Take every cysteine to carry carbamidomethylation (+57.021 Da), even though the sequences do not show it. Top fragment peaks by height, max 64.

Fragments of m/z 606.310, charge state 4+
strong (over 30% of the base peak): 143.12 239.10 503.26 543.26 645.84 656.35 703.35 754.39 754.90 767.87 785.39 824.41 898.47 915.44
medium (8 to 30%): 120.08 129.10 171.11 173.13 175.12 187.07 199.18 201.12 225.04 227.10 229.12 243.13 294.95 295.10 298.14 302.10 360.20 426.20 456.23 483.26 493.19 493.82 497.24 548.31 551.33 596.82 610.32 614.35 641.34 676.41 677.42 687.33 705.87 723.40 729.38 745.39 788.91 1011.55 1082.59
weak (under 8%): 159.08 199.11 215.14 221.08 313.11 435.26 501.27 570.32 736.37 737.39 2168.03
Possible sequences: {"GN[+0.9840]KSILDADPEAQALLEISGHSR": "firm, 99%"}
Formula: C102H168N30O38
Calculated mass: 2421.2136 Da
Backbone bonds with an ion: 14 of 22
Protein match: MTOR-associated protein MEAK7 (MEAK7, Q6P9B6)
Residues: 422-444
Taxon: Homo sapiens
Residues whose order the peaks leave open: G1-I5, A8-D9, A12-Q13, G20-S22
Annotated peaks: 543.26 is y5, 785.39 is y7, 503.26 is y14^3, 754.90 is y14^2 13C, 898.47 is y8, 656.35 is y6, 754.39 is y14^2, 915.44 is b9, 614.35 is b6, 456.23 is y4, 610.32 is internal PEAQAL, 483.26 is b5-H2O, 705.87 is y13^2, 729.38 is b7, 1082.59 is y10, 298.14 is internal PEA, 426.20 is internal PEAQ, 1011.55 is y9, 641.34 is y12^2, 302.10 is internal DAD, 596.82 is y11-H2O^2, 745.39 is y14-H2O^2, 175.12 is y1, 501.27 is b5

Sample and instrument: Origin (species): Homo sapiens. The protein sample was treated with trypsin for digestion. Fragmentation technique: HCD.